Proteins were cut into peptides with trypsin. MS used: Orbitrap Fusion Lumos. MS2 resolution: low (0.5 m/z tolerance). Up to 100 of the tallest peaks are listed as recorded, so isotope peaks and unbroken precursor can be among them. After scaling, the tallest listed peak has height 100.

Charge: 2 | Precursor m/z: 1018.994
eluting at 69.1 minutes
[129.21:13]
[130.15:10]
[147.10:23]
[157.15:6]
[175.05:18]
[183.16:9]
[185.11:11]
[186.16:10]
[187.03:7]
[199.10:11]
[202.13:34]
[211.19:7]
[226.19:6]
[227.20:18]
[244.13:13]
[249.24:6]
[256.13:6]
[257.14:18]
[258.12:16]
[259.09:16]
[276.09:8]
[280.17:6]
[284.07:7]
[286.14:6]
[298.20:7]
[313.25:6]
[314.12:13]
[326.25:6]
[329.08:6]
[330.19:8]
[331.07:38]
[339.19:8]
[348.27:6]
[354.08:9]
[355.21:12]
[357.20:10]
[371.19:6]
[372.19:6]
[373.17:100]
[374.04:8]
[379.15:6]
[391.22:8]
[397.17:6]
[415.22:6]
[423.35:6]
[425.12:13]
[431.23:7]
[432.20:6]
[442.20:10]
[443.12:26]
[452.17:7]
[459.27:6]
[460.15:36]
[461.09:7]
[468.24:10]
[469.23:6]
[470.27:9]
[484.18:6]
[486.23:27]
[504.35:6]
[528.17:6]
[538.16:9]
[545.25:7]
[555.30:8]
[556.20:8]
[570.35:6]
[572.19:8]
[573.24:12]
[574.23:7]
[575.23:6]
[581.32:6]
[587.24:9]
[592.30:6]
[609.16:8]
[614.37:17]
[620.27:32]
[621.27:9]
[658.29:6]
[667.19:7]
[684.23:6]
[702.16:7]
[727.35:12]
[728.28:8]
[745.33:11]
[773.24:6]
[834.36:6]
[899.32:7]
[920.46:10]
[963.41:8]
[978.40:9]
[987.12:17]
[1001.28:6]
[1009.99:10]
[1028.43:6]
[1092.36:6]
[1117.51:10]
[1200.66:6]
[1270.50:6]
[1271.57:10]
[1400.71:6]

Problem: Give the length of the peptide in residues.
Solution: 17 residues long.

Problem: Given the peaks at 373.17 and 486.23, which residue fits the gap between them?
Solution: The two peaks differ by 113.06; this matches leucine or isoleucine (L/I), residue mass 113.08.

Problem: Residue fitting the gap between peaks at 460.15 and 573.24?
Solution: The spacing of 113.09 matches leucine or isoleucine (L/I), whose residue mass is 113.08.

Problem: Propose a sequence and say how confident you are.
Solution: SNEEIEAM(ox)FQDIKLPEK
Posterior probability: 99%
Lower-ranked matches: none

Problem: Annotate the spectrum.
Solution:
* 147.10 = y1
* 276.09 = y2
* 373.17 = y3
* 486.23 = y4
* 614.37 = y5
* 727.35 = y6
* 1117.51 = y9
* 202.13 = b2
* 331.07 = b3
* 460.15 = b4
* 573.24 = b5
* 702.16 = b6
* 773.24 = b7
* 920.46 = b8
* 355.21 = y3-H2O
* 468.24 = y4-H2O
* 185.11 = b2-NH3
* 313.25 = b3-H2O
* 314.12 = b3-NH3
* 442.20 = b4-H2O
* 443.12 = b4-NH3
* 555.30 = b5-H2O
* 556.20 = b5-NH3
* 684.23 = b6-H2O
* 545.25 = a5
* 745.33 = a7
* 1009.99 = precursor-H2O++
* 374.04 = y3 isotope
* 461.09 = b4 isotope

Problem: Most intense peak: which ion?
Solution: m/z 373.17 is identified as y3, representing the last 3 residues (PEK), charge 1+.